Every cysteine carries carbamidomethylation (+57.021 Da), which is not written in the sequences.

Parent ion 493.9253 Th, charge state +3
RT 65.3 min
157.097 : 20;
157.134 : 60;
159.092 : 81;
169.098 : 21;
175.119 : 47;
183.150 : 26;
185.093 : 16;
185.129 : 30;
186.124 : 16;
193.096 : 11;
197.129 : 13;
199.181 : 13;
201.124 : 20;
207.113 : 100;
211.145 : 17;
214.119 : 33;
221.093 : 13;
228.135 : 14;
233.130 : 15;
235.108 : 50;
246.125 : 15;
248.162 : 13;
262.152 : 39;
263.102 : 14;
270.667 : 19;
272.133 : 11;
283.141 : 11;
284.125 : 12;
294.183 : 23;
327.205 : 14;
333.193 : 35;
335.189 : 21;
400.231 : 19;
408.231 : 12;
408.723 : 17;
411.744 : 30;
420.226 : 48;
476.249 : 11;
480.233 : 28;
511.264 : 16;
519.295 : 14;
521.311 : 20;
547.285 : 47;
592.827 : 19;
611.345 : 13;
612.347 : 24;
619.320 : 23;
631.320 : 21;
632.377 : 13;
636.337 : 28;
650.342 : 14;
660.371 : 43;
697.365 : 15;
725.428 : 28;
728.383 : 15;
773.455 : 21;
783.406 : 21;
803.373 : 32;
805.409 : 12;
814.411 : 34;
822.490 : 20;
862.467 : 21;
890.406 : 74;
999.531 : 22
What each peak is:
294.183: y2 +FK
521.311: y4 +LN
636.337: y5 +D
783.406: y6 +F
272.133: b2 +DR
400.231: b3 +K
697.365: b6 +PAE
480.233: b8++ +FD
Candidate: DRKPAEFDLNFK - probable
Molecular formula: C67H102N18O20
Precursor error: +1.5 ppm
Matched intensity: 10%
Bonds covered: 6 of 11
Observed mass: 1478.754 Da
Order not shown by the fragments: D1-R2, P4-E6, L9-N10, F11-K12

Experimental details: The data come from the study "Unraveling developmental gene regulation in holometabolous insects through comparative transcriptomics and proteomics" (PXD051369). The sample was sourced from Bombyx mori. Conditions of this sample: material: whole animal; time: pupa, day 3 post-pupation; stage: pupa. Protease: trypsin. Instrument: Orbitrap Exploris 480, HCD.